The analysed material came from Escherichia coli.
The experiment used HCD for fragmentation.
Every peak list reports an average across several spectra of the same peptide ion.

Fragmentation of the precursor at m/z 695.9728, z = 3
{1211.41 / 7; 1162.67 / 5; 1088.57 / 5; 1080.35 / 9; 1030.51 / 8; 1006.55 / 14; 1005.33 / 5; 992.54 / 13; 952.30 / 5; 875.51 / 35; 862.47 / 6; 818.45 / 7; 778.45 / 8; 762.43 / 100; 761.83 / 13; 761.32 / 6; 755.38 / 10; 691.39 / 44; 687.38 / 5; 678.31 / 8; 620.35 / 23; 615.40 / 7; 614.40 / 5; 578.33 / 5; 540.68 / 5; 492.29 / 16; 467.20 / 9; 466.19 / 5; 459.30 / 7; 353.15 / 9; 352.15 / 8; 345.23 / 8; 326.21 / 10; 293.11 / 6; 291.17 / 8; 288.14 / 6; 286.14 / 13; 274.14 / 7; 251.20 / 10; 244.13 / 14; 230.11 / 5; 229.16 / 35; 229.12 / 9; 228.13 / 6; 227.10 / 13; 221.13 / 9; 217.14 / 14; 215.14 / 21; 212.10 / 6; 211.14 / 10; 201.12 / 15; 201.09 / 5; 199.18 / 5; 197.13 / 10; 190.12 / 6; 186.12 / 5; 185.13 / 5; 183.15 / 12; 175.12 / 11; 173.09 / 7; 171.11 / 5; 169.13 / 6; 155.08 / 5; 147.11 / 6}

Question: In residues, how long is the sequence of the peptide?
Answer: The peptide has 16 residues.

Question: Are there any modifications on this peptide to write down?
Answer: Yes. To report: glutathionylation on C3.

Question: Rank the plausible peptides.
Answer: LDC(+305.07)DAEQMIAAQFGLR, 0.99

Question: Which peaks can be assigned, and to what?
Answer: 175.12 is y(1) | 345.23 is y(3) | 492.29 is y(4) | 620.35 is y(5) | 691.39 is y(6) | 762.43 is y(7) | 875.51 is y(8) | 1006.55 is y(9) | 229.12 is b(2) | 952.30 is b(6) | 1080.35 is b(7) | 1211.41 is b(8) | 201.12 is a(2) | 171.11 is int(GL) | 173.09 is int(AE-CO) | 185.13 is int(IA) | 201.09 is int(AE)

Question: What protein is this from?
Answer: Chaperedoxin (cnoX, P77395), residues 61 to 76.